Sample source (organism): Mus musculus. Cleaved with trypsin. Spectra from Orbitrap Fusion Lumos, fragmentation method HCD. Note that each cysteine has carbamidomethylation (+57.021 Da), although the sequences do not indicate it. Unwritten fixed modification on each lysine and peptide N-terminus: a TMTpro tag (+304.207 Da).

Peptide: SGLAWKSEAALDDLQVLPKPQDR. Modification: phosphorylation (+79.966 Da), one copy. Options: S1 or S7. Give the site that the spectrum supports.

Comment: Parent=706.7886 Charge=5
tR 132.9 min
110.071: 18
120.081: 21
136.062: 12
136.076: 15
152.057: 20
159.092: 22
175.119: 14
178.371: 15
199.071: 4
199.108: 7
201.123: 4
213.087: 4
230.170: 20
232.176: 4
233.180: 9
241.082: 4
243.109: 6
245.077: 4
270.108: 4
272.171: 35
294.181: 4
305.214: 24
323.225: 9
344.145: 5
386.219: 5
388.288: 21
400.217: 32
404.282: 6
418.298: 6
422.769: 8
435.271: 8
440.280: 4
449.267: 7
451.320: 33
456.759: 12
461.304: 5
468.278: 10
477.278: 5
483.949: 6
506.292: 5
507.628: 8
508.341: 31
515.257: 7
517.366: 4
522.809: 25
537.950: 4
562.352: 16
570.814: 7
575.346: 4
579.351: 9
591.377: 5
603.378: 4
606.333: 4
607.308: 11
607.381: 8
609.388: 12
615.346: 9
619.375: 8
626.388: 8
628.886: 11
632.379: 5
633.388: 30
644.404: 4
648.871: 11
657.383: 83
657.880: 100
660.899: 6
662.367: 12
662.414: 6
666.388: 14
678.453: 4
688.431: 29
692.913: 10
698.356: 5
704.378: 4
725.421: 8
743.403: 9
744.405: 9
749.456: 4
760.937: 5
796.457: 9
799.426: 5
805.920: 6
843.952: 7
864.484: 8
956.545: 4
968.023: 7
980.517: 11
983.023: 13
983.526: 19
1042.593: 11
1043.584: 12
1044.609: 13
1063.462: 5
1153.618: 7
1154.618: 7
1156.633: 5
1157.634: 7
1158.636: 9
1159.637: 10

Modified at S7: SGLAWKS[Phospho]EAALDDLQVLPKPQDR. The ions b3+ at 562.352, b6++ at 626.388 and b4+ at 633.388 fit S7 and not S1.

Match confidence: high
Annotation: 159.09 W immonium | 175.12 y1+ | 305.21 intact tag | 449.27 b2+ | 515.26 y4+ | 522.81 y6++ | 562.35 b3+ | 579.35 y7++ | 626.39 b6++ | 628.89 y8++ | 633.39 b4+ | 660.90 b7-H3PO4++ | 692.91 y9++ | 725.42 b8-H3PO4++ | 749.46 y10++ | 760.94 b9-H3PO4++ | 796.46 b10-H3PO4++ | 864.48 y12++ | 956.55 y14++ | 968.02 b13-H3PO4++ | 1044.61 y6+